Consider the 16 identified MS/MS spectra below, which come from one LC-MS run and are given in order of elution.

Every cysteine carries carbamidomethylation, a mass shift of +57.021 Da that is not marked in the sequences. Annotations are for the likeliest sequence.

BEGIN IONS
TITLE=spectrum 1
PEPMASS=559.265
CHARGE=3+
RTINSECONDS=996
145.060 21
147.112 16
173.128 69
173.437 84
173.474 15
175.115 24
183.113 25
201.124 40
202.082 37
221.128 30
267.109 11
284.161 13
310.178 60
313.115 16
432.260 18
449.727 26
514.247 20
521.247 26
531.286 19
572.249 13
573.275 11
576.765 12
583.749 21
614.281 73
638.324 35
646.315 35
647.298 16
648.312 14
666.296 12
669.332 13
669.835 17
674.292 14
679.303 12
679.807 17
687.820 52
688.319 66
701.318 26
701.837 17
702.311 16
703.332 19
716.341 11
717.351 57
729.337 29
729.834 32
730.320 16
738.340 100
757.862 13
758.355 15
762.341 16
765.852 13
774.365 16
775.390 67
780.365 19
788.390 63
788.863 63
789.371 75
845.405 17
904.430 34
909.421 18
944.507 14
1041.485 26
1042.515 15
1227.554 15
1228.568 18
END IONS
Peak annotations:
147.112 → y1
310.178 → y2
638.324 → y5
775.390 → y6
904.430 → y7
1041.485 → y8
521.247 → y8^2
1227.554 → y10
614.281 → y10^2
687.820 → y11^2
738.340 → y12^2
788.863 → y13^2
201.124 → b2
758.355 → y6-NH3
576.765 → y9-H2O^2
679.303 → y11-NH3^2
729.337 → y12-H2O^2
729.834 → y12-NH3^2
183.113 → b2-H2O
284.161 → b3-H2O
173.128 → a2
267.109 → int(EH)
679.807 → y11-NH3^2 M+1
688.319 → y11^2 M+1
789.371 → y13^2 M+1
1228.568 → y10 M+1
Putative peptide: VTTFGEHEHGRDYK (confidence 99%)
Organism: Fusobacterium nucleatum
Measured neutral mass: 1674.773 Da

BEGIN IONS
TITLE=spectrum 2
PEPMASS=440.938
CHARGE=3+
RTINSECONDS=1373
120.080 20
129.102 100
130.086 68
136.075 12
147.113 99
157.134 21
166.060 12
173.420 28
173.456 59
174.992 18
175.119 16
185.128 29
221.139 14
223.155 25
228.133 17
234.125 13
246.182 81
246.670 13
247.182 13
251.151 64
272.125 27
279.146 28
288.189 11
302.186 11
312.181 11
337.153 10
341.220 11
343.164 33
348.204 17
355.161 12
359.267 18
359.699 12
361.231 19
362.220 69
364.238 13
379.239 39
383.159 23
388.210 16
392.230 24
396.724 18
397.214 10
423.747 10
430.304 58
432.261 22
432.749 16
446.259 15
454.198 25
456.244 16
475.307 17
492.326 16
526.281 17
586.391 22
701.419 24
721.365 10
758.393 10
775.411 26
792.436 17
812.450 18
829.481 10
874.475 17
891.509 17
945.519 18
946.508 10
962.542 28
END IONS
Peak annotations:
147.113 → y1
246.182 → y2
359.267 → y3
430.304 → y4
586.391 → y6
701.419 → y7
829.481 → y8
379.239 → b3
492.326 → b4
246.670 → b4^2
792.436 → b7
396.724 → b7^2
891.509 → b8
446.259 → b8^2
962.542 → b9
129.102 → y1-H2O
130.086 → y1-NH3
812.450 → y8-NH3
361.231 → b3-H2O
362.220 → b3-NH3
475.307 → b4-NH3
302.186 → b5-NH3^2
359.699 → b6-NH3^2
775.411 → b7-NH3
388.210 → b7-NH3^2
874.475 → b8-NH3
945.519 → b9-NH3
157.134 → int(AI-CO)
185.128 → int(AI)
223.155 → int(IH-CO)
228.133 → int(GVA)
251.151 → int(IH)
272.125 → int(DGV)
341.220 → int(GVAI)
343.164 → int(DGVA)
364.238 → int(IHI)
Putative peptide: KIHIQDGVAIVK (confidence 99%)
Organism: Fusobacterium nucleatum
Measured neutral mass: 1319.792 Da

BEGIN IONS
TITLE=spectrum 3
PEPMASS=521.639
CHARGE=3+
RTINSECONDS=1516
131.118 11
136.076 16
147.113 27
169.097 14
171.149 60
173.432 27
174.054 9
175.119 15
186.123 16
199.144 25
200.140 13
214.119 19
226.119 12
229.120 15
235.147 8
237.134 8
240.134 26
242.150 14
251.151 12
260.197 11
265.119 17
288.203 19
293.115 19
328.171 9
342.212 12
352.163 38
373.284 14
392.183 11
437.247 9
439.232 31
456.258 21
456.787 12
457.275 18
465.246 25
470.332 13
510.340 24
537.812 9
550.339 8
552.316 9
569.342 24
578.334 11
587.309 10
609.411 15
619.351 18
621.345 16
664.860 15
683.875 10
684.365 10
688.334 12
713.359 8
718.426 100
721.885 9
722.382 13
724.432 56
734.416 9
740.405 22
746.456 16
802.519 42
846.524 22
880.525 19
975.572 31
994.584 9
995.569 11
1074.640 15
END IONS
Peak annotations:
147.113 → y1
260.197 → y2
373.284 → y3
510.340 → y4
609.411 → y5
724.432 → y6
880.525 → y8
342.212 → b3
456.258 → b4
569.342 → b5
740.405 → b7
226.119 → b2-NH3
439.232 → b4-NH3
552.316 → b5-NH3
587.309 → b11-NH3^2
352.163 → int(DVH)
465.246 → int(DVHI)
Putative peptide: KNVNINGVDVHILK (confidence 99%)
Organism: Fusobacterium nucleatum
Measured neutral mass: 1561.895 Da

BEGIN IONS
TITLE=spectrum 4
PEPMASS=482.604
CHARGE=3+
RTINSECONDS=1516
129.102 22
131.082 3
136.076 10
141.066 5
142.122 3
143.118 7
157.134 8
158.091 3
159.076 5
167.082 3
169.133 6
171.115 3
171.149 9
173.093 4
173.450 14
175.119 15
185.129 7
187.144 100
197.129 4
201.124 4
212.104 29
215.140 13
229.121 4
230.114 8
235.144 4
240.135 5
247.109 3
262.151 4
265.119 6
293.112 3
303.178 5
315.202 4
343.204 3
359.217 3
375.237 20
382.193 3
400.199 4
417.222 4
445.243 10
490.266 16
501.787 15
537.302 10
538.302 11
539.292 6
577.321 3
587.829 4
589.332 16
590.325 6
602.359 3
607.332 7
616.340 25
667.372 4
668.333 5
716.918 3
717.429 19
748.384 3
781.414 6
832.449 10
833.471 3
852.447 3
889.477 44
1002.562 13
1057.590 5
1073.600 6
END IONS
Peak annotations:
175.119 → y1
262.151 → y2
375.237 → y3
490.266 → y4
589.332 → y5
717.429 → y6
359.217 → y6^2
832.449 → y7
889.477 → y8
445.243 → y8^2
1002.562 → y9
501.787 → y9^2
1073.600 → y10
537.302 → y10^2
587.829 → y11^2
616.340 → y12^2
215.140 → b2
158.091 → y1-NH3
607.332 → y12-H2O^2
197.129 → b2-H2O
187.144 → a2
131.082 → int(GT-CO)
141.066 → int(GT-H2O)
143.118 → int(LG-CO)
157.134 → int(AL-CO)
159.076 → int(GT)
171.115 → int(LG)
173.093 → int(TA)
185.129 → int(AL)
201.124 → int(IS)
212.104 → int(GTA-H2O)
229.121 → int(DI)
230.114 → int(GTA)
Putative peptide: TLGTALGDKVDISR (confidence 99%)
Organism: Fusobacterium nucleatum
Measured neutral mass: 1444.790 Da

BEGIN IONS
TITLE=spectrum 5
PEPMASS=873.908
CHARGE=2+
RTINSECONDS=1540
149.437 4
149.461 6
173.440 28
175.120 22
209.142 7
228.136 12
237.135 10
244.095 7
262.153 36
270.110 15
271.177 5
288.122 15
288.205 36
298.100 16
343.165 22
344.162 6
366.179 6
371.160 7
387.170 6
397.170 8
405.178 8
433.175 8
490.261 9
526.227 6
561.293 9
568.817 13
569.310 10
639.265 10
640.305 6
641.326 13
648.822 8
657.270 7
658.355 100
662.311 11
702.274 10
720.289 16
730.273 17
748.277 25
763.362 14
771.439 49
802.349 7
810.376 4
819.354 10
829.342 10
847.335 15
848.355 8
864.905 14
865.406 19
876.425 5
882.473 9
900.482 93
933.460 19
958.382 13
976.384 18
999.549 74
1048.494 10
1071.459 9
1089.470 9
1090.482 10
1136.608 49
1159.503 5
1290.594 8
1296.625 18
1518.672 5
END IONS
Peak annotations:
175.120 → y1
288.205 → y2
561.293 → y5
658.355 → y6
771.439 → y7
900.482 → y8
999.549 → y9
1136.608 → y10
568.817 → y10^2
1296.625 → y11
648.822 → y11^2
288.122 → b3
748.277 → b6
847.335 → b7
976.384 → b8
1089.470 → b9
271.177 → y2-NH3
641.326 → y6-NH3
882.473 → y8-H2O
640.305 → y11-NH3^2
270.110 → b3-H2O
433.175 → b4-H2O
730.273 → b6-H2O
829.342 → b7-H2O
958.382 → b8-H2O
1071.459 → b9-H2O
819.354 → a7
864.905 → p-H2O^2
865.406 → p-NH3^2
209.142 → int(HV-CO)
237.135 → int(HV)
298.100 → int(CH)
366.179 → int(HVE)
371.160 → int(PSGE)
1090.482 → b9 M+1
Putative peptide: EGTYCHVELPSGELR (confidence 99%)
Organism: Fusobacterium nucleatum
Measured neutral mass: 1745.801 Da

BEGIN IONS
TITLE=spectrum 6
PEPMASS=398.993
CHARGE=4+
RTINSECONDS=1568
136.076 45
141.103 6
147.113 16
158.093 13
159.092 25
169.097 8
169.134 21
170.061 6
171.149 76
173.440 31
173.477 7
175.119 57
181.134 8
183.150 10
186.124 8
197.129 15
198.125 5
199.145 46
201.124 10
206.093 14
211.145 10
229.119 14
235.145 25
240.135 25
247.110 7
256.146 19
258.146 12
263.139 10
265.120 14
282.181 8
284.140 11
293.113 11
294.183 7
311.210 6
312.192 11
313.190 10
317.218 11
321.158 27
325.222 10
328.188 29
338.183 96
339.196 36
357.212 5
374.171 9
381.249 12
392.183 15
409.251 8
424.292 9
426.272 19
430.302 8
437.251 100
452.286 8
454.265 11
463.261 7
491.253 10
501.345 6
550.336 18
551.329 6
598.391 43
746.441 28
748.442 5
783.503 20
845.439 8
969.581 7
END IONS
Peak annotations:
147.113 → y1
317.218 → y3
430.302 → y4
501.345 → y5
598.391 → y6
783.503 → y8
969.581 → y9
313.190 → b3
426.272 → b4
198.125 → b2-H2O
409.251 → b4-NH3
159.092 → imm(W)
Putative peptide: KSPLTPWGKPALGIK (confidence 90%)
Organism: Fusobacterium nucleatum
Measured neutral mass: 1591.943 Da

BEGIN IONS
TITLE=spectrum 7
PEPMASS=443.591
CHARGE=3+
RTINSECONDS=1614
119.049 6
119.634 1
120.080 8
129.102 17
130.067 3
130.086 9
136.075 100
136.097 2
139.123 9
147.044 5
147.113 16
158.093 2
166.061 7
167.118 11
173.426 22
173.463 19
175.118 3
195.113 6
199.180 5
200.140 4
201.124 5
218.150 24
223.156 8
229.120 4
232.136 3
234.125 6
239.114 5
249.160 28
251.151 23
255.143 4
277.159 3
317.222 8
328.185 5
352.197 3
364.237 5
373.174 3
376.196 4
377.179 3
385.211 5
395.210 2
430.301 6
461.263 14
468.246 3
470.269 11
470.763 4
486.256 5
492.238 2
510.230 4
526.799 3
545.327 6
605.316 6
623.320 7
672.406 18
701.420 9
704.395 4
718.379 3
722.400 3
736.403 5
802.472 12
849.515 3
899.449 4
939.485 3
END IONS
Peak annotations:
147.113 → y1
218.150 → y2
317.222 → y3
430.301 → y4
545.327 → y5
701.420 → y7
802.472 → y8
470.269 → y9^2
526.799 → y10^2
277.159 → b2
899.449 → b8
129.102 → y1-H2O
130.086 → y1-NH3
200.140 → y2-H2O
201.124 → y2-NH3
461.263 → y9-H2O^2
255.143 → b4-H2O^2
249.160 → a2
223.156 → int(LH-CO)
229.120 → int(DL)
239.114 → int(HT)
251.151 → int(LH)
328.185 → int(VDL)
352.197 → int(LHT)
373.174 → int(TGVD)
136.075 → imm(Y)
Putative peptide: YILHTGVDLVAK (confidence 99%)
Organism: Fusobacterium nucleatum
Measured neutral mass: 1327.751 Da

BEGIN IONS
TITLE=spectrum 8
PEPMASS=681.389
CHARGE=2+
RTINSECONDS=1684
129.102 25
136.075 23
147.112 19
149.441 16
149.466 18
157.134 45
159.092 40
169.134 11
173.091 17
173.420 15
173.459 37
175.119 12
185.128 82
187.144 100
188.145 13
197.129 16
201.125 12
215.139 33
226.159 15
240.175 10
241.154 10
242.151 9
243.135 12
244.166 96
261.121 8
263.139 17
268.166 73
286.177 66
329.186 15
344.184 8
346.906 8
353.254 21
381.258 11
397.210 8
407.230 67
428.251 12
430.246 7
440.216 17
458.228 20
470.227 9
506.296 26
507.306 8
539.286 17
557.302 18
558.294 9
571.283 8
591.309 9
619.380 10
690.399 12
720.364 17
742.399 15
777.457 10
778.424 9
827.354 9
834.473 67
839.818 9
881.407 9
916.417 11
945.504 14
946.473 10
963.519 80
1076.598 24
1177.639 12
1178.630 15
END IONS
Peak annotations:
147.112 → y1
244.166 → y2
407.230 → y3
506.296 → y4
619.380 → y5
777.457 → y7
834.473 → y8
963.519 → y9
1076.598 → y10
1177.639 → y11
185.128 → b2
286.177 → b3
129.102 → y1-H2O
945.504 → y9-H2O
946.473 → y9-NH3
268.166 → b3-H2O
157.134 → a2
173.091 → int(AT)
187.144 → int(TI-CO)
197.129 → int(TI-H2O)
215.139 → int(TI)
243.135 → int(IE)
261.121 → int(YP)
263.139 → int(VY)
344.184 → int(TIE)
136.075 → imm(Y)
Putative peptide: IATIEGSAIVYPK (confidence 99%)
Organism: Fusobacterium nucleatum
Measured neutral mass: 1360.763 Da

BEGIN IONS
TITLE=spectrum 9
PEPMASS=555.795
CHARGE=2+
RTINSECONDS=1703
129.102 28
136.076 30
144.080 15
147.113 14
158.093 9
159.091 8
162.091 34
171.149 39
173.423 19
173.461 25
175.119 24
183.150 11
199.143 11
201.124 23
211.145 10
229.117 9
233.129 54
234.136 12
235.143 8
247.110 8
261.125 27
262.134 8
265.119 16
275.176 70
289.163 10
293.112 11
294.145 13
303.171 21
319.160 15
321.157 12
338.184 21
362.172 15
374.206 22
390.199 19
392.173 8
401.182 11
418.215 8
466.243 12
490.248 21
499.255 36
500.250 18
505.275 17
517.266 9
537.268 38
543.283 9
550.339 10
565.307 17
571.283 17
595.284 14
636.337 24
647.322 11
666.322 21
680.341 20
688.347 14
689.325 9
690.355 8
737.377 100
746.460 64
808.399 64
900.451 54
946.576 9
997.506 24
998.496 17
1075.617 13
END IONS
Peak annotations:
147.113 → y1
319.160 → y3
390.199 → y4
537.268 → y5
636.337 → y6
737.377 → y7
900.451 → y8
997.506 → y9
499.255 → y9^2
211.145 → b2
374.206 → b3
129.102 → y1-H2O
490.248 → y9-H2O^2
183.150 → a2
362.172 → int(PYT)
136.076 → imm(Y)
Putative peptide: IPYTVFAGDK (confidence 99%)
Organism: Fusobacterium nucleatum
Measured neutral mass: 1109.575 Da

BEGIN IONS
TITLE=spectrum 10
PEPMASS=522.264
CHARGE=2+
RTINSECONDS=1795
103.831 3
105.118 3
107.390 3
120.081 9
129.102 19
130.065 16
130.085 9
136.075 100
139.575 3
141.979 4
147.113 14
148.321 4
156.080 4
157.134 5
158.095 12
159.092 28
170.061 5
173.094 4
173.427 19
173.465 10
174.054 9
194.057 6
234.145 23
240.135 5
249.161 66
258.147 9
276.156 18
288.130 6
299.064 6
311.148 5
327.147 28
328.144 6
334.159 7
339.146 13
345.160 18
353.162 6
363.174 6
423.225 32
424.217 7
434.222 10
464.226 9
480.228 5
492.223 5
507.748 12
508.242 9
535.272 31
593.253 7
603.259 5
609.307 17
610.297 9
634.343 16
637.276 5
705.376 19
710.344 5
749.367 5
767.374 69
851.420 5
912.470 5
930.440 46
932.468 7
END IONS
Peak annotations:
147.113 → y1
276.156 → y2
423.225 → y3
609.307 → y4
710.344 → y5
767.374 → y6
930.440 → y7
129.102 → y1-H2O
130.085 → y1-NH3
258.147 → y2-H2O
749.367 → y6-H2O
249.161 → a2
492.223 → int(GTWF)
120.081 → imm(F)
136.075 → imm(Y)
159.092 → imm(W)
Putative peptide: IYGTWFEK (confidence 99%)
Organism: Fusobacterium nucleatum
Measured neutral mass: 1042.513 Da

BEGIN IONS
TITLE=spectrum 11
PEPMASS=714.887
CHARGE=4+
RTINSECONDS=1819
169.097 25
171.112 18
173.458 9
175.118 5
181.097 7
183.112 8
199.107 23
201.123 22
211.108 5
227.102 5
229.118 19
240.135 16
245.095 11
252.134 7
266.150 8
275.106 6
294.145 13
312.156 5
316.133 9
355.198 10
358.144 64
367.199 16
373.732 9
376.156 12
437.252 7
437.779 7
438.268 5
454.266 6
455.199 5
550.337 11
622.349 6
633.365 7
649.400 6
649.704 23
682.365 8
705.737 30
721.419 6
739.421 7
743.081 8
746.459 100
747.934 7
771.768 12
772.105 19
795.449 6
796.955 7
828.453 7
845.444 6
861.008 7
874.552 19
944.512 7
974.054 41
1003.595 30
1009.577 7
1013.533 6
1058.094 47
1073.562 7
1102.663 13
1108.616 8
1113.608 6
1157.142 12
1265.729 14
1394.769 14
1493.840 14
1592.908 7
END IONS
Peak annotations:
175.118 → y1
437.252 → y3
550.337 → y4
649.400 → y5
746.459 → y6
373.732 → y6^2
874.552 → y7
437.779 → y7^2
1003.595 → y8
1102.663 → y9
1265.729 → y10
633.365 → y10^2
1394.769 → y11
1493.840 → y12
1592.908 → y13
796.955 → y13^2
861.008 → y14^2
974.054 → y16^2
649.704 → y16^3
1009.577 → y17^2
1058.094 → y18^2
705.737 → y18^3
1108.616 → y19^2
739.421 → y19^3
1157.142 → y20^2
771.768 → y20^3
795.449 → y21^3
229.118 → b2
376.156 → b3
211.108 → b2-H2O
312.156 → b3-CH4SO
358.144 → b3-H2O
455.199 → b4-H2O
201.123 → a2
169.097 → int(PA)
171.112 → int(PT-CO)
181.097 → int(PT-H2O)
199.107 → int(PT)
227.102 → int(PE)
245.095 → int(M(+15.99)P)
266.150 → int(PAP)
316.133 → int(M(+15.99)PA)
355.198 → int(PEK)
367.199 → int(PAPT)
454.266 → int(PEKV)
772.105 → y20^3 M+1
Putative peptide: EVM(+15.99)PAPTPAPEKVVEYVEKPVIVYR (confidence 99%)
Organism: Fusobacterium nucleatum
Measured neutral mass: 2855.519 Da

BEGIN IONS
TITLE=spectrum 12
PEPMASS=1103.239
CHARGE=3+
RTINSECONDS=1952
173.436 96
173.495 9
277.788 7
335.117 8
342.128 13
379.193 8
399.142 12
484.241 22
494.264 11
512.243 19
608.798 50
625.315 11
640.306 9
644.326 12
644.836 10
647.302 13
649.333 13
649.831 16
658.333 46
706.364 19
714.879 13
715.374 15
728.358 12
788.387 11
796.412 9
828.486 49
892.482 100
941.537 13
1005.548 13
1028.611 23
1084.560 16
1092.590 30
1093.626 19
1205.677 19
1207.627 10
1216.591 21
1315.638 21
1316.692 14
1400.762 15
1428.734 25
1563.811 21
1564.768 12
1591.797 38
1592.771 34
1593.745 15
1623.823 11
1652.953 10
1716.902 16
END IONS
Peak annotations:
494.264 → y4
892.482 → y8
1005.548 → y9
1092.590 → y10
1205.677 → y11
1716.902 → y16
1216.591 → b10
608.798 → b10^2
1315.638 → b11
658.333 → b11^2
1428.734 → b12
714.879 → b12^2
1591.797 → b13
796.412 → b13^2
828.486 → y8-CH4SO
649.333 → b11-H2O^2
706.364 → b12-NH3^2
1563.811 → a13
342.128 → int(PED)
625.315 → int(PEDGII)
649.831 → b11-H2O^2 M+1
715.374 → b12^2 M+1
Putative peptide: KREEENSTLEVIYPEDGIISIPSTIM(+15.99)TVK (confidence 90%)
Organism: Fusobacterium nucleatum
Measured neutral mass: 3306.695 Da

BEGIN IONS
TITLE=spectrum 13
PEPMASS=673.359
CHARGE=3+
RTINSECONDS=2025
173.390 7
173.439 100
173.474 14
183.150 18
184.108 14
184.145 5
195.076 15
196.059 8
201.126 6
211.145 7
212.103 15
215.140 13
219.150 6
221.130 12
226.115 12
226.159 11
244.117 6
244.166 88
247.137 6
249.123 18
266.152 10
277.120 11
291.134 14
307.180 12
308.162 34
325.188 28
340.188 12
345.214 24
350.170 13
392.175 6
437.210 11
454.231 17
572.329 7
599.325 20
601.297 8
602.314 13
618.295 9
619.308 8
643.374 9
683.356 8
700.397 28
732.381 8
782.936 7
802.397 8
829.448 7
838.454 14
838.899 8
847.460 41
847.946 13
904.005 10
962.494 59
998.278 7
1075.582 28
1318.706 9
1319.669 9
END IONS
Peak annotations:
244.166 → y2
345.214 → y3
643.374 → y6
700.397 → y7
847.460 → y8
962.494 → y9
1075.582 → y10
1318.706 → y12
212.103 → b2
325.188 → b3
454.231 → b4
601.297 → b5
829.448 → y8-H2O
195.076 → b2-NH3
307.180 → b3-H2O
308.162 → b3-NH3
437.210 → b4-NH3
184.108 → a2
183.150 → int(PL-CO)
211.145 → int(PL)
215.140 → int(IT)
249.123 → int(EF-CO)
277.120 → int(EF)
340.188 → int(PLE)
Putative peptide: NPLEFVDKIDFGANITPK (confidence 99%)
Organism: Fusobacterium nucleatum
Measured neutral mass: 2017.055 Da

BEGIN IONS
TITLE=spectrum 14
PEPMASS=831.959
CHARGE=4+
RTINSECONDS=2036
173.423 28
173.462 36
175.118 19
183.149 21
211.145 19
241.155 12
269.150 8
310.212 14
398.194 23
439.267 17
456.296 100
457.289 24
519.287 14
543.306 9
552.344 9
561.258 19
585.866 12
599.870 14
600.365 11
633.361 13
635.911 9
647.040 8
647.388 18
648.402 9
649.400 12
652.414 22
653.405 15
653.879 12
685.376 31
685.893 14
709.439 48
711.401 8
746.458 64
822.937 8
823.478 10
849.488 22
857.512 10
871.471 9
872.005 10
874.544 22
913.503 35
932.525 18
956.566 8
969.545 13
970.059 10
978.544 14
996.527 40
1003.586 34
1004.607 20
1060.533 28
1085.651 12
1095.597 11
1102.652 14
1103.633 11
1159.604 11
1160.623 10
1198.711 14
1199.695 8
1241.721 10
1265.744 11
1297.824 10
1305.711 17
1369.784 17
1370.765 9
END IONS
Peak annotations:
175.118 → y1
456.296 → y4
652.414 → y6
709.439 → y7
913.503 → y9
1060.533 → y10
1159.604 → y11
685.376 → y13^2
519.287 → b4
647.388 → b5
857.512 → b7
1085.651 → b9
1198.711 → b10
599.870 → b10^2
649.400 → b11^2
978.544 → b19^2
439.267 → y4-NH3
996.527 → y10-CH4SO
1095.597 → y11-CH4SO
969.545 → b19-H2O^2
310.212 → int(PLV)
552.344 → int(PLVEI)
Putative peptide: KYNLKPLVEIVATGTGGVDPLVM(+15.99)GM(+15.99)GPVPAIR (confidence 90%)
Organism: Fusobacterium nucleatum
Measured neutral mass: 3323.807 Da

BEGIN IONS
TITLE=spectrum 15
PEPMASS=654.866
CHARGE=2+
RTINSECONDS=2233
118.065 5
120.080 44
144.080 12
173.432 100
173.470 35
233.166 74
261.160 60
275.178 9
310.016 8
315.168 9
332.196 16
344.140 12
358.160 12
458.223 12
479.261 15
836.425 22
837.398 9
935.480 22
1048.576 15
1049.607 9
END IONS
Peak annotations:
332.196 → y3
479.261 → y4
836.425 → y7
935.480 → y8
1048.576 → y9
261.160 → b2
315.168 → y3-NH3
233.166 → a2
358.160 → int(DEI)
120.080 → imm(F)
Putative peptide: FLIVDEIFNAK (confidence 99%)
Organism: Fusobacterium nucleatum
Measured neutral mass: 1307.717 Da

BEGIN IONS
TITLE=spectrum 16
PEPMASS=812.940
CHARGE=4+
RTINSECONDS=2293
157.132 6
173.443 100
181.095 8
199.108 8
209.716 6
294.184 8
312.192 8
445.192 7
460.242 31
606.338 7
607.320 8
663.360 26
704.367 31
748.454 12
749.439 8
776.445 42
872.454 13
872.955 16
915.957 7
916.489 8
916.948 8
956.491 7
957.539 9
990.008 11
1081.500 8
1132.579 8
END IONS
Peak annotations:
460.242 → y4
704.367 → y6
1132.579 → y9
872.454 → y15^2
606.338 → b6
663.360 → b7
776.445 → b8
748.454 → a8
199.108 → int(PT)
294.184 → int(IPT-H2O)
312.192 → int(IPT)
872.955 → y15^2 M+1
Putative peptide: HLAQGVGIPTLAIFSPSADLKEWLPFPSEK (confidence 90%)
Organism: Fusobacterium nucleatum
Measured neutral mass: 3247.731 Da

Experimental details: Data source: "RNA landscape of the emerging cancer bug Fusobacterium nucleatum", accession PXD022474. Source organism: Fusobacterium nucleatum subsp. nucleatum ATCC 23726. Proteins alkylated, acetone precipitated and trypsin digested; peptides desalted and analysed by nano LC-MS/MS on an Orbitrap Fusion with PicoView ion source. Conditions of this sample: strain: ATCC 23726. Protease: trypsin. Mass spectrometer Orbitrap Fusion, fragmentation HCD.